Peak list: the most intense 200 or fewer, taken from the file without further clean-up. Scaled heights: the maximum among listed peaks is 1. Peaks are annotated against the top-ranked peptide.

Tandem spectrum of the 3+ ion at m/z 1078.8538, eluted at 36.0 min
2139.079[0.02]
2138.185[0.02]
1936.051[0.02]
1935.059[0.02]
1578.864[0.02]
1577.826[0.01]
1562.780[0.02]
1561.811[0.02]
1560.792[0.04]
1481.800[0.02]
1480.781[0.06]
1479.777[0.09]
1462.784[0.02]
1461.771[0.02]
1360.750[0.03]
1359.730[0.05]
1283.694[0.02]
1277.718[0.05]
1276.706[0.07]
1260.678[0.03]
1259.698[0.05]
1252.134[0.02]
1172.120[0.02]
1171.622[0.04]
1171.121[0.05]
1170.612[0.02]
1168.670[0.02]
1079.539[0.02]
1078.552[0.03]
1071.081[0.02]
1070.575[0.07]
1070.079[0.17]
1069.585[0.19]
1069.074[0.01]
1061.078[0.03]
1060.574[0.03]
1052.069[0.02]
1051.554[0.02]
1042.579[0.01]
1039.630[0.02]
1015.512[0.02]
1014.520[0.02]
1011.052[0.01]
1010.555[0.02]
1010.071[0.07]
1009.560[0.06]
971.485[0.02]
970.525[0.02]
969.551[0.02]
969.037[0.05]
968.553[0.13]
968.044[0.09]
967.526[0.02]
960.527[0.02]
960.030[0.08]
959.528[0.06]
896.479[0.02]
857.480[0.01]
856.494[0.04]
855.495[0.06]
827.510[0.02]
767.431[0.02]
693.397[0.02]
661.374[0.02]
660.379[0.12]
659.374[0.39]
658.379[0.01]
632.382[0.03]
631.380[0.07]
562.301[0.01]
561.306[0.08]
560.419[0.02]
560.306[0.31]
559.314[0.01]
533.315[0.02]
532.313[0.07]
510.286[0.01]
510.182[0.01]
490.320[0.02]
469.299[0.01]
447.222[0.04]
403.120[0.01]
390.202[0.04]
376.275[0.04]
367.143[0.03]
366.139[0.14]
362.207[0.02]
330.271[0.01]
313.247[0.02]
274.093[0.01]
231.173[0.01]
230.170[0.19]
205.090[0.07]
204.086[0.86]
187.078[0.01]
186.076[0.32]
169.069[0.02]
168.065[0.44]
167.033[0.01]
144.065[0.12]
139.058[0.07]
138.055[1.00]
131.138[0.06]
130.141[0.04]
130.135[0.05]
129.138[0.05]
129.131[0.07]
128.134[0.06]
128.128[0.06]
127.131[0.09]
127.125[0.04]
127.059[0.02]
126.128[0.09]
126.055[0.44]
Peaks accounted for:
m/z 126.13: reporter
m/z 127.13: reporter
m/z 127.13: reporter
m/z 128.13: reporter
m/z 128.13: reporter
m/z 129.13: reporter
m/z 129.14: reporter
m/z 130.14: reporter
m/z 130.14: reporter
m/z 131.14: reporter
m/z 138.06: HexNAc fragment oxonium
m/z 139.06: HexNAc fragment oxonium M+1
m/z 144.07: HexNAc fragment oxonium
m/z 168.07: HexNAc-2H2O oxonium
m/z 169.07: HexNAc-2H2O oxonium M+1
m/z 186.08: HexNAc-H2O oxonium
m/z 187.08: HexNAc-H2O oxonium M+1
m/z 204.09: HexNAc oxonium
m/z 205.09: HexNAc oxonium M+1
m/z 230.17: tag ion
m/z 231.17: tag ion M+1
m/z 362.21: a1
m/z 366.14: HexHexNAc oxonium
m/z 367.14: HexHexNAc oxonium M+1
m/z 376.28: y1
m/z 390.20: b1
m/z 447.22: b2
m/z 490.32: y2
m/z 532.31: a3
m/z 533.32: a3 M+1
m/z 560.31: b3
m/z 561.31: b3 M+1
m/z 631.38: a4
m/z 632.38: a4 M+1
m/z 659.37: b4
m/z 660.38: b4 M+1
m/z 767.43: y4
m/z 855.50: b6
m/z 856.49: b6 M+1
m/z 896.48: y5
m/z 968.04: Y0 2+
m/z 968.55: Y0 2+ M+1
m/z 1039.63: b8
m/z 1069.59: Y1 2+
m/z 1070.08: Y1 2+ M+1
m/z 1070.58: Y1 2+ M+2
m/z 1071.08: Y1 2+ M+3
m/z 1168.67: b9
m/z 1171.12: Y2 2+
m/z 1171.62: Y2 2+ M+1
m/z 1172.12: Y2 2+ M+2
m/z 1252.13: Y3 2+
m/z 1259.70: y9-NH3
m/z 1276.71: y9
m/z 1277.72: y9 M+1
m/z 1935.06: Y0
m/z 1936.05: Y0 M+1
m/z 2138.19: Y1
Best hit: [TMT6plex]-C[Carbamidomethyl]GLVPVLAENYN[Glycan:HexNAc4Hex3]K[TMT6plex] selected as M+1
Confidence: 90%
Modifications: a TMT 6/10/11-plex tag on the N-terminus, carbamidomethylation on C1, an N-glycan of composition HexNAc4Hex3 on N12 and a TMT 6/10/11-plex tag on K13
Molecular formula: C131[13C]8H227N23[15N]2O59S
Theoretical neutral mass: 3232.5461 Da
Share of listed intensity explained: 78%
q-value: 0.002
Protein match: Serotransferrin (TF, P02787)
Residues: 421-433
Species: Homo sapiens
Neutral mass: 3233.540 Da (M+1 peak)

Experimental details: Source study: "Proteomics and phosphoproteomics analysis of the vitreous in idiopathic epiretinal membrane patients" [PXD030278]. In terms of species, the sample is from Homo sapiens. Sample details: material: vitreous humor. Cleaved with trypsin. MS/MS on Orbitrap Exploris 480, fragmentation by HCD.